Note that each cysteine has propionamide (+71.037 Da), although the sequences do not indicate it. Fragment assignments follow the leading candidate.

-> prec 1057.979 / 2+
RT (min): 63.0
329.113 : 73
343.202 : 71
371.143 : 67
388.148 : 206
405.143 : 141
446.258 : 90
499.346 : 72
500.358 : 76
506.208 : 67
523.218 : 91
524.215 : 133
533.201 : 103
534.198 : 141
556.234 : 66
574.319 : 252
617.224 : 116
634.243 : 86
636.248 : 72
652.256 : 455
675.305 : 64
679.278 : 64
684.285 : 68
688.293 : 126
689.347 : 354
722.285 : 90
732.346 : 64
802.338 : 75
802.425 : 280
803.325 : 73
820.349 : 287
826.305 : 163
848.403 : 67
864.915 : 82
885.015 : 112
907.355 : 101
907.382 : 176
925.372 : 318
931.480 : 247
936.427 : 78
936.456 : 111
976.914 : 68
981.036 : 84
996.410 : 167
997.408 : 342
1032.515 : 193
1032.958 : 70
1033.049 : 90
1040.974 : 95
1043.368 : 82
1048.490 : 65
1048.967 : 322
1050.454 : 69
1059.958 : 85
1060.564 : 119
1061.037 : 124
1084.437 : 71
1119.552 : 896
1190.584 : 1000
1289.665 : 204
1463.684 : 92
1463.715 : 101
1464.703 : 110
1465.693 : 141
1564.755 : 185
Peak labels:
| m/z | ion |
|---|---|
| 388.148 | b4 |
| 446.258 | y4 |
| 533.201 | b5-H2O |
| 574.319 | y5 |
| 634.243 | b6-H2O |
| 652.256 | b6 |
| 689.347 | y6 |
| 732.346 | y13^2 |
| 802.425 | y7 |
| 826.305 | b7 |
| 907.355 | b8-H2O |
| 925.372 | b8 |
| 931.480 | y8 |
| 936.427 | y17^2 |
| 996.410 | b9 |
| 1032.515 | y9 |
| 1048.967 | prec-H2O^2 |
| 1119.552 | y10 |
| 1190.584 | y11 |
| 1289.665 | y12 |
| 1463.715 | y13 |
| 1564.755 | y14 |
ID: DQGSYTCVASTELDQDLAK
How sure: 99%
Also possible: none found
Calculated monoisotopic mass: 2113.9474 Da
Intensity explained: 58%
Cleavages seen: 13 of 18
Species: Homo sapiens
Residues the ladder does not order: D1-Q2, G3-S4, D16-K19

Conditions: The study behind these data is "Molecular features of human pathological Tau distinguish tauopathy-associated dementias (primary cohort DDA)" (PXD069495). Organism of origin: Homo sapiens. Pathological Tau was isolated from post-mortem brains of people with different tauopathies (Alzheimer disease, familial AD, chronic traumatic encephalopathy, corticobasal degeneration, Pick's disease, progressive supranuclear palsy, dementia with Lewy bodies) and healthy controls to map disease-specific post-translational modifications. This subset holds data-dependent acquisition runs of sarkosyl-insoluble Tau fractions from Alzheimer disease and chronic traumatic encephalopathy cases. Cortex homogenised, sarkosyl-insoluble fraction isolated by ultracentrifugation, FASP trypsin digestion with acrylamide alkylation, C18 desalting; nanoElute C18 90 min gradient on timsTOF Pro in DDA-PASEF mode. Recorded for this sample: material: cerebral cortex; clinical group: chronic traumatic encephalopathy; extract: sarkosyl-insoluble fraction. Digested with trypsin. Measured on timsTOF Pro.